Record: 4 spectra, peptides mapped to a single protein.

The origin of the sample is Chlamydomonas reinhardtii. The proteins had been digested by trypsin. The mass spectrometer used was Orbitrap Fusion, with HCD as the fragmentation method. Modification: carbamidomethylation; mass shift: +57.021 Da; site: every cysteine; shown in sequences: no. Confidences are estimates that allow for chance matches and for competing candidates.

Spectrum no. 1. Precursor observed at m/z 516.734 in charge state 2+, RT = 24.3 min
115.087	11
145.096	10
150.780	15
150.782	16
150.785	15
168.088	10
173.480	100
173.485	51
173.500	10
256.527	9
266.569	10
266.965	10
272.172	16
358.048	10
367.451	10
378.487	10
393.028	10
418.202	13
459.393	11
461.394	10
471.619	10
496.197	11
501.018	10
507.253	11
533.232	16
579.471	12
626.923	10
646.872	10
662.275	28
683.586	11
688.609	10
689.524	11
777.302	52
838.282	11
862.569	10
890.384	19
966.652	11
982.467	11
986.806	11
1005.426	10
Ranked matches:
- AALDEDAGDR, probability 0.99
Fragment ions: 777.302 [y7] | 662.275 [y6] | 890.384 [y8] | 533.232 [y5] | 418.202 [y4] | 115.087 [a2]

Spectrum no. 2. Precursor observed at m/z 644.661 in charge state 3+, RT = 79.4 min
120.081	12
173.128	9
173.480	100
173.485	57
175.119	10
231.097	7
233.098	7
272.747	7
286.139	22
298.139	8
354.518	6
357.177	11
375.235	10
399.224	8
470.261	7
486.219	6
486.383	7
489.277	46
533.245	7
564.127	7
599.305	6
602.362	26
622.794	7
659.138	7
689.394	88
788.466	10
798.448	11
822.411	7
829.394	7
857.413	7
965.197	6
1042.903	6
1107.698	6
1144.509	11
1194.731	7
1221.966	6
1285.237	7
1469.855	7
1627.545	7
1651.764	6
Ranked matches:
- IGDLAETEGSGNVSLNSIR, probability 0.99
Fragment ions: 689.394 [y6] | 489.277 [y4] | 602.362 [y5] | 286.139 [b3] | 1144.509 [b12] | 357.177 [int GDLA] | 788.466 [y7] | 375.235 [y3] | 175.119 [y1] | 399.224 [b4] | 829.394 [b8] | 470.261 [b5] | 231.097 [int ET] | 599.305 [b6]

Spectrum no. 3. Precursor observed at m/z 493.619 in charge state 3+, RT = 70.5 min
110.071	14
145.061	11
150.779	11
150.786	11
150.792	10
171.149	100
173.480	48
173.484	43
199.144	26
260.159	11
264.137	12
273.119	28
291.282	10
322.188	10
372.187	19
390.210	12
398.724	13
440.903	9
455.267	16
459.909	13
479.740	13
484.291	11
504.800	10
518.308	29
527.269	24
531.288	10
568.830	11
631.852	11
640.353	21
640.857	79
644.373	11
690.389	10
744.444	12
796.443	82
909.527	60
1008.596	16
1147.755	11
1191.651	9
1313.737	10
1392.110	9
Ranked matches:
- VVSGQVLGVLHGSAR, probability 0.99
Fragment ions: 171.149 [a2] | 796.443 [y8] | 640.857 [y13²⁺] | 909.527 [y9] | 273.119 [int SGQ] | 199.144 [b2] | 527.269 [y5] | 640.353 [y6] | 372.187 [int VSGQ] | 455.267 [y9²⁺] | 1008.596 [y10] | 110.071 [immonium H] | 398.724 [y8²⁺] | 264.137 [y5²⁺] | 390.210 [y4] | 631.852 [y13-H2O²⁺] | 568.830 [y11²⁺] | 145.061 [int SG] | 504.800 [y10²⁺] | 690.389 [y14²⁺]

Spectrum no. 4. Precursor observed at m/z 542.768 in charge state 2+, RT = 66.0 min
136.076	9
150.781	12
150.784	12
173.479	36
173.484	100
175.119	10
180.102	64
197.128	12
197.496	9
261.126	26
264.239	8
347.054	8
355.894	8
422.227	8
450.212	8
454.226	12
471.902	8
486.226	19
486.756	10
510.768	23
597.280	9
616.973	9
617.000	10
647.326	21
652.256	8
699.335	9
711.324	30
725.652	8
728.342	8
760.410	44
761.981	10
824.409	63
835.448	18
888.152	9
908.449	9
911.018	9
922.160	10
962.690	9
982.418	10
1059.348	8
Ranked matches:
- IM(+15.99)LNFM(+15.99)QR, probability 0.99
Fragment ions: 824.409 [y6] | 760.410 [y6-CH4SO] | 711.324 [y5] | 261.126 [b2] | 510.768 [prec-CH4SO²⁺] | 647.326 [y5-CH4SO] | 486.226 [y7²⁺] | 454.226 [y7-CH4SO²⁺] | 197.128 [b2-CH4SO] | 175.119 [y1] | 597.280 [y4] | 450.212 [y3]

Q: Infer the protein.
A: Nicotinate-nucleotide pyrophosphorylase [carboxylating] (CHLRE_02g141200v5, A8J0N3).

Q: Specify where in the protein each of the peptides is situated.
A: AALDEDAGDR (25-34), VVSGQVLGVLHGSAR (90-104), IMLNFMQR (112-119), IGDLAETEGSGNVSLNSIR (271-289).

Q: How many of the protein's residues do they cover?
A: Of the 320 residues in the protein, the peptides cover 52, or 16%.